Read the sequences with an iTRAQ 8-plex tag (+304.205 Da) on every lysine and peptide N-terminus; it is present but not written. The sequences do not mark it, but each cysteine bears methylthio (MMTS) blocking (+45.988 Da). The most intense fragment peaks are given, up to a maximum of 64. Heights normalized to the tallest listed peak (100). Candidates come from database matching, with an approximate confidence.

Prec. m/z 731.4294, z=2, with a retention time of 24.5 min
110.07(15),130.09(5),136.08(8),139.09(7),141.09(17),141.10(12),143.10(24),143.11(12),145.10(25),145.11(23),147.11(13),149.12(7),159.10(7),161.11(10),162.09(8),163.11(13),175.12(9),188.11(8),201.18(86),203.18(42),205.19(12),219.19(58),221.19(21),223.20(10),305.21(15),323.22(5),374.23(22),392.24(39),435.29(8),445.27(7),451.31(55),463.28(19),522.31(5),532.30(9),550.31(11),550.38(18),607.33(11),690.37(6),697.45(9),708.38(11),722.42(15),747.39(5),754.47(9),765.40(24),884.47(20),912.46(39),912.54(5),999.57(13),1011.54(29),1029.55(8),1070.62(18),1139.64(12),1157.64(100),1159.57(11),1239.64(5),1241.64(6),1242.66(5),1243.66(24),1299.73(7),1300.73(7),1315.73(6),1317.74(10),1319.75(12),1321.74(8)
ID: SASGTGFVK
Confidence: 99%
Other possibilities: none
Molecular formula: C51[13C]14H108N16[15N]2O19 | Calculated mass: 1460.8449 Da | Error: -0.4 ppm | Share of listed intensity explained: 36% | Cleavages seen: 8 of 8 | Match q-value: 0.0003 | Residues whose order the peaks leave open: none
Matched peaks: 305.21 (whole tag), 392.24 (b1), 435.29 (a2), 445.27 (b2-H2O), 451.31 (y1), 463.28 (b2), 522.31 (a3), 532.30 (b3-H2O), 550.31 (b3), 550.38 (y2), 607.33 (b4), 690.37 (b5-H2O), 697.45 (y3), 708.38 (b5), 722.42 (precursor-H2O++), 747.39 (b6-H2O), 754.47 (y4), 765.40 (b6), 884.47 (a7), 912.46 (b7), 912.54 (y6), 999.57 (y7), 1011.54 (b8), 1070.62 (y8)

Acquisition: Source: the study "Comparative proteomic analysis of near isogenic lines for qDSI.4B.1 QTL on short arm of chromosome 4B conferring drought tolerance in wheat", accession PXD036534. Sample from Triticum aestivum. The sample: strain: near-isogenic line pair qDSI.4B.1-8; material: flag leaf; time: 7 days after anthesis; fraction: 8. Proteins were subjected to digestion with trypsin. Measurements were performed with Q Exactive HF as the instrument.